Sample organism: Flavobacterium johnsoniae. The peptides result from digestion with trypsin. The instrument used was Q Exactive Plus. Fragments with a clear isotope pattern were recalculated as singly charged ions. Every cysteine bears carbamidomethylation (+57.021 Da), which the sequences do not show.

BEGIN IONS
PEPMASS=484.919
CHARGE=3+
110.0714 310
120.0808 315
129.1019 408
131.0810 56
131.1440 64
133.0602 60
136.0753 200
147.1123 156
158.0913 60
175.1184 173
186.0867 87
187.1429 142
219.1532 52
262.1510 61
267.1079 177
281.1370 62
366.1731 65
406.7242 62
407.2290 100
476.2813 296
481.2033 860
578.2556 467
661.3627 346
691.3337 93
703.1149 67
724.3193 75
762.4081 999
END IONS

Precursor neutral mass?
1451.735 Da [(m/z − 1.00728) × 3].

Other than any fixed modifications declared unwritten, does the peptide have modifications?
No reportable modification.

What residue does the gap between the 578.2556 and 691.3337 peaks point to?
Difference 113.0781, in line with leucine or isoleucine (L/I) (residue mass 113.0841).

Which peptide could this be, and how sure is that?
  HEVDPITGQTISR [99%]

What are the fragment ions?
y1 (175.1184), y2 (262.1510), y4 (476.2813), y6 (661.3627), y7 (762.4081), b2 (267.1079), b3 (366.1731), b4 (481.2033), b5 (578.2556), b6 (691.3337), y1-NH3 (158.0913), internal-GQ (186.0867), immonium H (110.0714)

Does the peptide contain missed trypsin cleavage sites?
The peptide contains none.

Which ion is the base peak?
The m/z 762.4081 peak is y7, meaning the last 7 residues (TGQTISR), charge 1+.

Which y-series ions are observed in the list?
y1, y2, y4, y6 and y7.

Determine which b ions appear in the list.
b2, b3, b4, b5 and b6.